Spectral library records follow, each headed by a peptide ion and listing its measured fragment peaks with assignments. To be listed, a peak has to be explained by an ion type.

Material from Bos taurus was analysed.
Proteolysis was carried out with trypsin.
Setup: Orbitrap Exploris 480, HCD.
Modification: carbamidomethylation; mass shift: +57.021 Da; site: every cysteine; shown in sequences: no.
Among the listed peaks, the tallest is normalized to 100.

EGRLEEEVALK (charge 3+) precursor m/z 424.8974
129.10; 70% = y1-H2O,
130.09; 59% = y1-NH3,
147.11; 100% = y1,
260.20; 52% = y2,
325.16; 79% = b3-H2O,
331.23; 65% = y3,
430.30; 34% = y4,
438.25; 69% = b4-H2O,
559.35; 19% = y5,
567.29; 68% = b5-H2O,
696.33; 36% = b6-H2O,
825.37; 29% = b7-H2O
Conf.: 99%

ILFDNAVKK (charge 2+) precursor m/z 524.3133
120.08; 38% = imm F,
129.10; 16% = y1-H2O,
130.09; 9% = y1-NH3,
147.11; 11% = y1,
199.18; 100% = a2,
227.18; 21% = b2,
263.10; 6% = int. FD,
377.15; 19% = int. FDN,
411.23; 8% = y7²⁺,
445.31; 6% = y4,
490.23; 7% = int. LFDN,
559.36; 17% = y5,
674.38; 25% = y6,
804.43; 6% = y7-NH3,
821.45; 90% = y7,
934.54; 11% = y8
Conf.: 99%